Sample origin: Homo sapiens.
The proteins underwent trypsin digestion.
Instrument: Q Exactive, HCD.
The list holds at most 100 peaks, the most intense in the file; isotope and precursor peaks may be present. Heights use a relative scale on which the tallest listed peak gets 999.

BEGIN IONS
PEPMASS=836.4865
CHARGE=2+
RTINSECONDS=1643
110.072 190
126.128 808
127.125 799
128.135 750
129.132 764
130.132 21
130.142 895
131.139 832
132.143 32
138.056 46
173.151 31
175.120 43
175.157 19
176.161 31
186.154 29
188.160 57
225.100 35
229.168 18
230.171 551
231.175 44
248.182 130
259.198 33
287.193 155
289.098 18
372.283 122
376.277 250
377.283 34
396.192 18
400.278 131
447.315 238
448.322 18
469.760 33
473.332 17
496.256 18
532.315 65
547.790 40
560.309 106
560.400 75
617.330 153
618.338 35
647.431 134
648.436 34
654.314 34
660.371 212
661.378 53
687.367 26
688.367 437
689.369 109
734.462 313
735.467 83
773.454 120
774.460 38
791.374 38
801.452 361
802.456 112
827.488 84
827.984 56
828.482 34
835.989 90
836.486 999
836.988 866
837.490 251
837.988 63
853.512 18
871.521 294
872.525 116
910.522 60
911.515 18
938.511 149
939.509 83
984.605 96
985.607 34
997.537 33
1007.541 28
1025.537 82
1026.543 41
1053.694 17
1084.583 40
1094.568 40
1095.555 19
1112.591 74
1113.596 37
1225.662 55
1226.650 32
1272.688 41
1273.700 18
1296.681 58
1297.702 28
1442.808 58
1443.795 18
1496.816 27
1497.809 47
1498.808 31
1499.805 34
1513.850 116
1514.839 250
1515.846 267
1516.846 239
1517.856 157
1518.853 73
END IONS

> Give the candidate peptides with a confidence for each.
[TMT6plex]-GLC[Carbamidomethyl]GAIHSSIAK[TMT6plex]
Conf.: secure, 99%

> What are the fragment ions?
| m/z | ion |
|---|---|
| 376.277 | y1 |
| 447.315 | y2 |
| 560.400 | y3 |
| 647.431 | y4 |
| 734.462 | y5 |
| 871.521 | y6 |
| 984.605 | y7 |
| 1272.688 | y10 |
| 287.193 | b1 |
| 400.278 | b2 |
| 560.309 | b3 |
| 617.330 | b4 |
| 688.367 | b5 |
| 801.452 | b6 |
| 938.511 | b7 |
| 469.760 | b7++ |
| 1025.537 | b8 |
| 1225.662 | b10 |
| 853.512 | y6-H2O |
| 1007.541 | b8-H2O |
| 1094.568 | b9-H2O |
| 547.790 | b9-H2O++ |
| 259.198 | a1 |
| 372.283 | a2 |
| 532.315 | a3 |
| 660.371 | a5 |
| 773.454 | a6 |
| 910.522 | a7 |
| 827.488 | precursor-H2O++ |
| 836.486 | precursor++ |
| 225.100 | int. HS |
| 289.098 | int. C[Carbamidomethyl]GA |
| 110.072 | imm(H) |
| 230.171 | whole tag |
| 126.128 | reporter ion |
| 127.125 | reporter ion |
| 128.135 | reporter ion |
| 129.132 | reporter ion |
| 130.132 | reporter ion |
| 130.142 | reporter ion |
| 131.139 | reporter ion |
| 132.143 | reporter ion isotope |
| 231.175 | whole tag isotope |
| 377.283 | y1 isotope |
| 448.322 | y2 isotope |
| 618.338 | b4 isotope |
| 648.436 | y4 isotope |
| 661.378 | a5 isotope |
| 689.369 | b5 isotope |
| 735.467 | y5 isotope |
| 774.460 | a6 isotope |
| 802.456 | b6 isotope |
| 827.984 | precursor-H2O++ isotope |
| 828.482 | precursor-H2O++ 2nd isotope |
| 836.988 | precursor++ isotope |
| 837.490 | precursor++ 2nd isotope |
| 837.988 | precursor++ 3rd isotope |
| 872.525 | y6 isotope |
| 939.509 | b7 isotope |
| 985.607 | y7 isotope |
| 1026.543 | b8 isotope |
| 1273.700 | y10 isotope |